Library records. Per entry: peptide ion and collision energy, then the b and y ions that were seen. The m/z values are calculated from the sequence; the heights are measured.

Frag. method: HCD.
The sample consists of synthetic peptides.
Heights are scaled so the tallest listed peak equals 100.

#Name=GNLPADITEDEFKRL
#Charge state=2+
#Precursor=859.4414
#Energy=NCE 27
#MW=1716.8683
       m/z  abundance        Ion
--------------------------------
   172.072         27         b2
   285.156         11         b3
   288.203          4         y2
   382.208          2         b4
   416.298          2         y3
   453.246          1         b5
   519.267          1      y8 2+
   563.366          3         y4
   568.273          3         b6
   575.809          1      y9 2+
   633.322          4     y10 2+
   668.841          2     y11 2+
   681.357          4         b7
   692.409          5         y5
   717.367        100     y12 2+
   773.909         14     y13 2+
   782.404          1         b8
   793.894          2     b14 2+
   807.436          4         y6
   830.931          1     y14 2+
   911.447          1         b9
   936.479          5         y7
  1026.474          1        b10
  1037.526         18         y8
  1150.610          8         y9
  1155.516          1        b11
  1265.637          7        y10
  1336.674          7        y11
  1433.727         30        y12
  1546.811          1        y13
$$$$

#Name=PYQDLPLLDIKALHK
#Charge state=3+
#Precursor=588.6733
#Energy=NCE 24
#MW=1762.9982
       m/z  abundance        Ion
--------------------------------
   147.113         24         y1
   261.123         56         b2
   355.240         33      y6 2+
   389.182         30         b3
   504.209         40         b4
   574.364         42     y10 2+
   596.388         25         y5
   617.293         28         b5
   630.906         26     y11 2+
   688.419         52     y12 2+
   752.448        100     y13 2+
   809.454         35     b14 2+
   824.499         20         y7
   827.430         30         b7
   833.980         55     y14 2+
$$$$

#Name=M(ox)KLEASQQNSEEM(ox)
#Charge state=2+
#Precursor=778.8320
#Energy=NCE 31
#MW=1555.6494
       m/z  abundance        Ion
--------------------------------
   166.053        100         y1
   276.138         33         b2
   295.096         53         y2
   389.222         28         b3
   402.700          2      b7 2+
   424.138         11         y3
   466.729          2      b8 2+
   511.170         16         y4
   518.264         30         b4
   523.750          5      b9 2+
   567.266          9     b10 2+
   589.301         29         b5
   625.213         12         y5
   631.788          3     b11 2+
   676.333         17         b6
   696.309          3     b12 2+
   753.272         10         y6
   804.392         17         b7
   881.331          4         y7
   932.451         16         b8
   968.363          6         y8
  1039.400          2         y9
  1046.494         17         b9
  1133.526          8        b10
  1262.568         14        b11
  1281.526          1        y11
  1391.611          9        b12
$$$$

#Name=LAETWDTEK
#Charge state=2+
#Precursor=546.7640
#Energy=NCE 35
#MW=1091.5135
       m/z  abundance        Ion
--------------------------------
   147.113         31         y1
   185.128        100         b2
   276.155         14         y2
   314.171         12         b3
   339.658          3      y5 2+
   377.203         49         y3
   415.219          3         b4
   492.230         50         y4
   678.309         43         y5
   779.357         62         y6
   908.400         84         y7
   979.437         67         y8
$$$$

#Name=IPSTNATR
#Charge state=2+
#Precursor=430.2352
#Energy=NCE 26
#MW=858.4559
       m/z  abundance        Ion
--------------------------------
   175.119          4         y1
   211.144          3         b2
   373.693        100      y7 2+
   461.247          3         y4
   562.294          5         y5
   649.326         20         y6
   746.379         16         y7
$$$$

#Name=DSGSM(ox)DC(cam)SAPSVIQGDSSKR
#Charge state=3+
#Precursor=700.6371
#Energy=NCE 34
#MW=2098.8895
       m/z  abundance        Ion
--------------------------------
   175.119         44         y1
   203.066         16         b2
   239.143          7      y4 2+
   389.196          9      y7 2+
   445.738         17      y8 2+
   477.278         44         y4
   495.272          7      y9 2+
   587.315         62     y11 2+
   592.305         18         y5
   622.833         13     y12 2+
   649.326         94         y6
   746.365         10     y14 2+
   777.385        100         y7
   803.878         16     y15 2+
   890.469         72         y8
   927.282         14         b9
   989.537         10         y9
  1076.569         19        y10
  1173.622         57        y11
$$$$

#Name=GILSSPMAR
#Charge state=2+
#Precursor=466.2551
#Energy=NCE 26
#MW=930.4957
       m/z  abundance        Ion
--------------------------------
   171.113         27         b2
   175.119          3         y1
   237.628          2      y4 2+
   246.156          1         y2
   281.144          4      y5 2+
   284.197         12         b3
   371.229          3         b4
   377.197          1         y3
   381.202          5      y7 2+
   458.261          1         b5
   474.249         34         y4
   561.281         35         y5
   648.313        100         y6
   761.397         73         y7
$$$$

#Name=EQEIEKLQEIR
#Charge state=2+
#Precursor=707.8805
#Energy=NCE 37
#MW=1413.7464
       m/z  abundance        Ion
--------------------------------
   175.119         35         y1
   258.108         41         b2
   288.203         65         y2
   387.151         30         b3
   393.745          8      y6 2+
   417.246         16         y3
   458.267          3      y7 2+
   500.235          2         b4
   514.809          4      y8 2+
   545.304         45         y4
   579.330          5      y9 2+
   629.278          1         b5
   643.359          2     y10 2+
   658.388         72         y5
   757.373          1         b6
   786.483         73         y6
   870.457          4         b7
   915.526        100         y7
   998.515          1         b8
  1028.610         49         y8
  1157.652         46         y9
  1285.711          1        y10
$$$$

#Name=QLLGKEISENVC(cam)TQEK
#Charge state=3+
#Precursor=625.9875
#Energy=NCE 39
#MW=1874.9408
       m/z  abundance        Ion
--------------------------------
   147.113         40         y1
   242.150         15         b2
   276.155         26         y2
   355.234          6         b3
   404.214         17         y3
   412.255          6         b4
   505.262         57         y4
   665.292        100         y5
   669.393          4         b6
   764.361         29         y6
   878.404         25         y7
  1007.446          8         y8
  1094.478         19         y9
  1207.562          7        y10
$$$$

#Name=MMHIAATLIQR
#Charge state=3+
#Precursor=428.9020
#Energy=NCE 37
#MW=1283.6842
       m/z  abundance        Ion
--------------------------------
   175.119         66         y1
   208.634          2      y3 2+
   303.178         57         y2
   400.147         72         b3
   416.262        100         y3
   513.231         18         b4
   529.346         38         y4
   584.268         19         b5
   630.393         12         y5
   655.305         11         b6
   701.430          3         y6
   756.353          3         b7
   772.468          7         y7
   885.552          3         y8
$$$$

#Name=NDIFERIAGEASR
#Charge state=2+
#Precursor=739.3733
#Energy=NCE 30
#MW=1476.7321
       m/z  abundance        Ion
--------------------------------
   175.119         23         y1
   230.077         11         b2
   333.188         15         y3
   343.161         11         b3
   430.241         15      y8 2+
   519.252          3         y5
   568.296          3     y10 2+
   590.289          9         y6
   624.838        100     y11 2+
   682.352          4     y12 2+
   703.373          9         y7
   959.495          3         b8
  1145.559          7        b10
  1216.596          4        b11
  1303.628          7        b12
$$$$

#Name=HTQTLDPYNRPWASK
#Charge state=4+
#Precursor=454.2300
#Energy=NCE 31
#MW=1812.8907
       m/z  abundance        Ion
--------------------------------
   147.113         17         y1
   234.145         14         y2
   234.614          3      b4 2+
   239.114         19         b2
   305.182          5         y3
   367.172         11         b3
   373.530         25      y9 3+
   429.733         10      y7 2+
   468.220         48         b4
   511.264         27      y8 2+
   559.791        100      y9 2+
   581.304          5         b5
   588.314          6         y5
   617.304         19     y10 2+
   696.331          9         b6
   744.415          3         y6
   858.458         16         y7
  1021.521         12         y8
$$$$

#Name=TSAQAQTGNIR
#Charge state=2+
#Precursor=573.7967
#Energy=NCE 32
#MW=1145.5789
       m/z  abundance        Ion
--------------------------------
   175.119          9         y1
   189.087         28         b2
   260.124          7         b3
   288.203          5         y2
   344.690          1      y6 2+
   388.183         12         b4
   402.246          4         y3
   444.238          5      y8 2+
   459.267         26         y4
   479.757          4      y9 2+
   523.273          1     y10 2+
   560.315         50         y5
   587.278          2         b6
   688.374         59         y6
   759.411        100         y7
   859.390          1         b9
   887.469         28         y8
   958.506         19         y9
   972.474          1        b10
  1045.538          2        y10
$$$$